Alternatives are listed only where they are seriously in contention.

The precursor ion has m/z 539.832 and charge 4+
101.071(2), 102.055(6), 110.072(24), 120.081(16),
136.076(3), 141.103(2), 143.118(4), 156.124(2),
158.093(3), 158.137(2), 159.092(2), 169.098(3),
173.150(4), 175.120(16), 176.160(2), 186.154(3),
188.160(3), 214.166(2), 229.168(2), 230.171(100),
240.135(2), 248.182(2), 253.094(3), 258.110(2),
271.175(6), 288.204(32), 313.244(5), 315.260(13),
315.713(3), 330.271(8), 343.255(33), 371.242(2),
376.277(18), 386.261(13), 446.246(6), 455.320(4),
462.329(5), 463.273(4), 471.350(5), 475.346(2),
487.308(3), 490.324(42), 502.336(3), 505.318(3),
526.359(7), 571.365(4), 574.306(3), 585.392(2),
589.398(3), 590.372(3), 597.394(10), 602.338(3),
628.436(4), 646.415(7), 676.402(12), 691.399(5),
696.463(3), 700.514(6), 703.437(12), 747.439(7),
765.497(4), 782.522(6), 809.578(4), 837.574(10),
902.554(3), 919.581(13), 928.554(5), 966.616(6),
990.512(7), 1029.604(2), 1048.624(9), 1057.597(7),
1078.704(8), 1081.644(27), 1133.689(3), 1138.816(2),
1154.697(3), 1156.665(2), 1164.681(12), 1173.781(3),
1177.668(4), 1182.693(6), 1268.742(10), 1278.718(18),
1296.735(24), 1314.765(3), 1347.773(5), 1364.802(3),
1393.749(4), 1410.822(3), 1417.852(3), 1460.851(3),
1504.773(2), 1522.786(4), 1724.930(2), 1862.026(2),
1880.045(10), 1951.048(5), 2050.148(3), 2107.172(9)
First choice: K[TMT6plex]PAAVLK[TMT6plex]PSDWEK[TMT6plex] (low); alternatively [TMT6plex]-KPAAVLK[TMT6plex]PSDWEK[TMT6plex] (very low)
Protein's organism: Homo sapiens; Observed mass: 2155.299 Da
Peak assignments (top candidate): 376.28: y1 | 505.32: y2 | 691.40: y3 | 990.51: y6 | 1347.77: y7 | 1460.85: y8 | 455.32: b2 | 526.36: b3 | 597.39: b4 | 696.46: b5 | 487.31: y2-H2O | 330.27: a1 | 102.06: immonium E | 159.09: immonium W | 230.17: tag ion

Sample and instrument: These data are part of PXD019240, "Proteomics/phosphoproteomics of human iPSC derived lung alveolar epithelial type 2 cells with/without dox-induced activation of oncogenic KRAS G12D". The sample was obtained from Homo sapiens. Recorded for this sample: strain: iPSC line with NKX2-1 GFP and SFTPC tdTomato reporters; material: iPSC-derived alveolar epithelial type 2 cells; genotype: doxycycline-inducible KRAS G12D in AAVS1; extract: whole proteome; tmt mix: doxycycline vs vehicle. Proteolysis was carried out with trypsin. Acquisition was done on Q Exactive HF-X. Fragments with a clear isotope pattern were recalculated as singly charged ions.